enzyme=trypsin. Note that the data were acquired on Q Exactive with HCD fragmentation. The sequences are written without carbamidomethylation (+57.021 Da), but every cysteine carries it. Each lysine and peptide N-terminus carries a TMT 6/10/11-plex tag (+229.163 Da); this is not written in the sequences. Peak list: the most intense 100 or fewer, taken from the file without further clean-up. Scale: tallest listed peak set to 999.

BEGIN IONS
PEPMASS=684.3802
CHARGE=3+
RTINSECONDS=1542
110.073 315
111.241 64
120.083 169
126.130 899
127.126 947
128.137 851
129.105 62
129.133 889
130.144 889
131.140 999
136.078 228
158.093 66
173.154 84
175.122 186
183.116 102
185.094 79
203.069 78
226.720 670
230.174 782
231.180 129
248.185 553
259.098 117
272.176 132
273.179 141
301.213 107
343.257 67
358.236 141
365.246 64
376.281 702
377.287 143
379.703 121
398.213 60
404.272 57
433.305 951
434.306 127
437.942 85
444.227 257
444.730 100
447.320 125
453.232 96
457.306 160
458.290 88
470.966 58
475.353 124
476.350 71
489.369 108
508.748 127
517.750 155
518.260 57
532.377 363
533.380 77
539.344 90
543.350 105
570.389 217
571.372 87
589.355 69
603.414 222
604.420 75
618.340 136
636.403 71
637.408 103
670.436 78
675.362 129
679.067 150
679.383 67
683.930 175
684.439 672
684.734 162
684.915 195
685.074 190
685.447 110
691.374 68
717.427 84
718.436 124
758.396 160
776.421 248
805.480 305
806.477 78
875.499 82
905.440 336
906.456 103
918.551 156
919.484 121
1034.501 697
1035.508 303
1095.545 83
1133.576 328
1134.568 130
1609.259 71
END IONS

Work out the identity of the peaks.
126.130	reporter
127.126	reporter
128.137	reporter
129.133	reporter
130.144	reporter
131.140	reporter
203.069	internal SD
230.174	whole tag
231.180	whole tag 13C
259.098	internal EE
301.213	b1
376.281	y1
377.287	y1 13C
433.305	y2
434.306	y2 13C
532.377	y3
533.380	y3 13C
603.414	y4
604.420	y4 13C
618.340	b4
675.362	b5
718.436	y5
758.396	b6-18
776.421	b6
805.480	y6
806.477	y6 13C
905.440	b7
906.456	b7 13C
918.551	y7
1034.501	b8
1035.508	b8 13C
1133.576	b9
1134.568	b9 13C

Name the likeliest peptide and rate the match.
ATSEGTEEVISDAVGK
Est. probability: 0.99

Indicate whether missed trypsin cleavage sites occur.
Missed sites: 0.

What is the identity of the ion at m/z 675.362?
The ion b5 gives the peak at m/z 675.362; it corresponds to the first 5 residues (ATSEG), charge 1+.